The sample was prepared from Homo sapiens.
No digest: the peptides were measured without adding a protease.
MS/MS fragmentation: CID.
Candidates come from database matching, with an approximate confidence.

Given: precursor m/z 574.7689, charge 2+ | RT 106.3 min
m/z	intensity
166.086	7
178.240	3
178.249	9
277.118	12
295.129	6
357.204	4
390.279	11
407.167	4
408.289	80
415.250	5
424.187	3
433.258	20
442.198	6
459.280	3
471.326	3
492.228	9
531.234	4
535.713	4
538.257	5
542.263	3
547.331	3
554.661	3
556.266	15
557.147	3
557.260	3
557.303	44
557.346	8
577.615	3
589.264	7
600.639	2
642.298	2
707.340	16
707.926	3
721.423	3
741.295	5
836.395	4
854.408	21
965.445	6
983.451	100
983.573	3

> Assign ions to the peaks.
y1 166.09, y2-18 277.12, y2 295.13, y3-18 424.19, y3 442.20, b5-18 542.26, y4 589.26, b6 707.34, b7-18 836.40, b7 854.41, b8-18 965.45, b8 983.45

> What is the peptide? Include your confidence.
TPVDFFFEF
Match confidence: secure, 99%

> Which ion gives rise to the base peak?
m/z 983.451: b8, the first 8 residues (TPVDFFFE), charge 1+.